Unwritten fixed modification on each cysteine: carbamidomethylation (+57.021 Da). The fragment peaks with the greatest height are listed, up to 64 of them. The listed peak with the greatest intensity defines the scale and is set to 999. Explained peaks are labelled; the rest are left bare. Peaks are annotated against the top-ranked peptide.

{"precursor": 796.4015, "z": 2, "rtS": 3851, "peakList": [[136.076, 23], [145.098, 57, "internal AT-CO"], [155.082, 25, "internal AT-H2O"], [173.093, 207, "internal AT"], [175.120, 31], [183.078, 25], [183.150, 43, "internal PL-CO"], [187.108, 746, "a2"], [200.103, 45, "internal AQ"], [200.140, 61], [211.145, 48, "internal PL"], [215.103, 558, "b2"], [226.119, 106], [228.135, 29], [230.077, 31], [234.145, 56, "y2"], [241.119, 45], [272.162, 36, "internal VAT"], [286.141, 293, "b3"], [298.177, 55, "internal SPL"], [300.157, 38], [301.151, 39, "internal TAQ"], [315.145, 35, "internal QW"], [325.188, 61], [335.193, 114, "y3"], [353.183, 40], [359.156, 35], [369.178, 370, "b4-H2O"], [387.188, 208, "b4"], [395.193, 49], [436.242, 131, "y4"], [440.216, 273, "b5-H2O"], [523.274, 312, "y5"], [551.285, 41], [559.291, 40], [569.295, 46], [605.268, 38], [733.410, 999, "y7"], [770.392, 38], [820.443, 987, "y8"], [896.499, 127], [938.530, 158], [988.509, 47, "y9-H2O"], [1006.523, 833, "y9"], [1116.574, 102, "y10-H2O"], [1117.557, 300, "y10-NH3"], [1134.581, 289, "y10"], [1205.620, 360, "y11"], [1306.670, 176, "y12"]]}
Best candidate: DVATAQWSPLSTTSK
Reliability: 0.99
Error: -0.3 ppm
Share of listed intensity explained: 88%
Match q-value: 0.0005
Protein match: Titin (Ttn, A2ASS6)
Measured neutral mass: 1590.788 Da
Residues whose order the peaks leave open: D1-V2, P9-L10, S14-K15

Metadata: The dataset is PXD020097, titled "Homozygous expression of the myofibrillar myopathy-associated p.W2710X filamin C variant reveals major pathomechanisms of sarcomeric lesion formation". Sample source (organism): Mus musculus. The study examines homozygous knock-in mice carrying the myofibrillar myopathy-associated filamin C p.W2711X truncation to uncover mechanisms of sarcomeric lesion formation. Type I and type II fibers were laser-microdissected from soleus muscle of homozygous and wild-type mice and compared by label-free spectral-counting proteomics. Recorded for this sample: material: soleus muscle fiber sarcoplasm, laser-microdissected; extract: tryptic digest. The digesting enzyme was trypsin. The mass spectrometer used for acquisition was Q Exactive.